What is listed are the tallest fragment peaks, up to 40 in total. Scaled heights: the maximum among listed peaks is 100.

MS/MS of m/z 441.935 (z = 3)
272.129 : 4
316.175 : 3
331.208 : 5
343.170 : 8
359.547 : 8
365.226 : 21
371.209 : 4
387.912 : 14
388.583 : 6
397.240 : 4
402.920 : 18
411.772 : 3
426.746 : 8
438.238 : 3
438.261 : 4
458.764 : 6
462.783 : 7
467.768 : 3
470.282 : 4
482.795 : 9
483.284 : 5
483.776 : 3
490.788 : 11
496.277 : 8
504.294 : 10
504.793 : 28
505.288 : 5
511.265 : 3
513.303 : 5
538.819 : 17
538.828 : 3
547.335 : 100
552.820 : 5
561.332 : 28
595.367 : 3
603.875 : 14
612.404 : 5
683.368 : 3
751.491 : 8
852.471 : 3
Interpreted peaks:
343.17 b3
426.75 b8++
467.77 b9-NH3++
482.80 y10-NH3++
496.28 b10-NH3++
504.79 b10++
511.27 b5
552.82 b11-NH3++
561.33 b11++
852.47 b8
Peptide call: RDAPAGRKVGLIA
ID confidence: high, 90%
Competing matches: n/a
Chemical formula: C57H102N20O16
Theoretical neutral mass: 1322.7783 Da
Order not fixed by the main ion series: R1-A3, P4-A5, G6-K8, V9-G10, I12-A13

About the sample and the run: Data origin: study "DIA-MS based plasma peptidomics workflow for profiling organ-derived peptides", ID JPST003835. This one is from Mus musculus. Enzyme: none (no digestion step). Acquired on timsTOF HT.